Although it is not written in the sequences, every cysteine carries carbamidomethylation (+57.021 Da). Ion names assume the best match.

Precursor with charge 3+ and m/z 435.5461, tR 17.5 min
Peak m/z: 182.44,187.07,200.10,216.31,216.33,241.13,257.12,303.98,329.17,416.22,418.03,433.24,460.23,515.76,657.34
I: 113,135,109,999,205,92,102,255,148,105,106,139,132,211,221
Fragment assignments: 187.07 b2, 257.12 internal GAQ, 329.17 y7^2, 416.22 y5-NH3, 433.24 y5, 460.23 y9^2, 515.76 y10-NH3^2, 657.34 y7
Sequences that fit:
#1 EGAQYVSHGATGK	highly likely, 90%
Modified residues: none
Mass error: +0.6 ppm
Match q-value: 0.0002
Source protein: Argininosuccinate synthase (ass1, Q66I24)
Position in protein: 108-120
Residues whose order the peaks leave open: E1-G2, A3-Q4, Y5-V6, S7-H8, G9-K13

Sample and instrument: Source organism: Danio rerio. Outer segments isolated from dissected retinae, sucrose gradient enrichment, iST kit digestion (trypsin), iRT spike-in; nanoLC C18 (M-Class) on Q Exactive HF-X, DDA top20 HCD, label-free quantification. Experimental condition: material: photoreceptor outer segments (retina); genotype: bbs1 knockout; time: adult, 5 months; extract: sucrose gradient enriched outer segments. Digestion protease: trypsin. The peptide ions were fragmented by HCD.